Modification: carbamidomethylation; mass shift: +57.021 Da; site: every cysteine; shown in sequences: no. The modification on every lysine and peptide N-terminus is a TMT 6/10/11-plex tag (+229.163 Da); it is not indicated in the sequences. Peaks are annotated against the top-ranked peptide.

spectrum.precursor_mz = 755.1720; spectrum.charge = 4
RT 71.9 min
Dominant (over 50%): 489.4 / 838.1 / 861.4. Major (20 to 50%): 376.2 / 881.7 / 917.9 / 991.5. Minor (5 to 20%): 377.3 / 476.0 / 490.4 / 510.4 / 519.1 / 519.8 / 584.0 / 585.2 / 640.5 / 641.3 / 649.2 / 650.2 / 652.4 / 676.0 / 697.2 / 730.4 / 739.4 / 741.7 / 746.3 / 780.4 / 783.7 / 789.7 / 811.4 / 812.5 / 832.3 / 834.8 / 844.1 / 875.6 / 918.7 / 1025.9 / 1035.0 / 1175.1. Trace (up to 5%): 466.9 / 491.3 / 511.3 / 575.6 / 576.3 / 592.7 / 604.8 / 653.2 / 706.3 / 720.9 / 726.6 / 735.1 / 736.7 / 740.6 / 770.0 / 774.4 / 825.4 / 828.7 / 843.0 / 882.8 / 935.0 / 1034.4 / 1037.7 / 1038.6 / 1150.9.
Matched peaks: y1 +K 376.2, y2 +I 489.4, y3 +Y 652.4, y4 +S 739.4, y6++ +PN 476.0, y9++ +LM(ox)S 649.2, y11++ +QI 770.0, b5 811.4, b10++ 676.0, b13++ +EQI 861.4, b14++ +L 917.9, b16++ +M(ox)S 1035.0, b9++ or y9-H2O++ 640.5, y15++ or b15++ 991.5, y1 13C 377.3, y2 13C 490.4
Possible peptides:
* LQLLNPEIEAEQILM(ox)SPNSYIK (prob. 99%)
Molecular formula: C130[13C]8H227N29[15N]2O41S
Theoretical neutral mass: 3016.6561 Da
Precursor mass error: +0.9 ppm
Matched intensity: 43%
Bonds covered: 10 of 21
Source protein: Nuclear pore membrane glycoprotein 210 (NUP210, Q8TEM1)
Order not fixed by the main ion series: L1-N5, P6-A10, Q12-I13, M15-S16, P17-N18

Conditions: Material from Homo sapiens was analysed. Lysates reduced (TCEP), alkylated (iodoacetamide), SP3 on-bead Lys-C/trypsin digestion, TMT labelling, pooling, high-pH reversed-phase fractionation into 24 fractions; LC-MS/MS with FAIMS on Orbitrap Fusion. Sample details: material: cell line lysate. The peptides result from digestion with trypsin. Recorded with CID fragmentation (instrument: Orbitrap Fusion). Fragment masses are of low resolution, good to about 0.5 m/z.